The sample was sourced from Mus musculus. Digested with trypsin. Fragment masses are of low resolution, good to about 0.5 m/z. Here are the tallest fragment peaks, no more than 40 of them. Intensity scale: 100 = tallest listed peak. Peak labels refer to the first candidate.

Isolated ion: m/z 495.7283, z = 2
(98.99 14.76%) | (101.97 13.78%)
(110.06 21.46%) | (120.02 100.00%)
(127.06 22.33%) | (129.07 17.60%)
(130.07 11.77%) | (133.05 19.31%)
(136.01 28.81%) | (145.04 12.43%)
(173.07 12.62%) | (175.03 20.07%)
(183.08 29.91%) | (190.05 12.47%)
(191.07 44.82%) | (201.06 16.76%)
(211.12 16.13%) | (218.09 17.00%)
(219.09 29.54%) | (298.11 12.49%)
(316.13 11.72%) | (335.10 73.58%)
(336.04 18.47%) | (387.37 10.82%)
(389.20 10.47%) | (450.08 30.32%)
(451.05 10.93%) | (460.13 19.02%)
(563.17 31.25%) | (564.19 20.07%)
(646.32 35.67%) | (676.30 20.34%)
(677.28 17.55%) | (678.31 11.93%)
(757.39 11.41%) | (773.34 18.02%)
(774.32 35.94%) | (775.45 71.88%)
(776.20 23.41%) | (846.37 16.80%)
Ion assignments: 133.05 = a1+, 175.03 = y1+, 190.05 = a2+, 218.09 = b2+, 335.10 = y2+, 387.37 = y6++, 450.08 = y3+, 451.05 = y3+ iso1, 563.17 = y4+, 676.30 = y5+, 773.34 = y6+
Candidate: C[+57.0215]GPLLDC[+57.0215]R (near certain)
Modifications: carbamidomethylation on C1 and carbamidomethylation on C7
Mass error: -0.2 ppm
Bond coverage: 6 of 7
Taxon: Mus musculus
Order taken from the database: C1-G2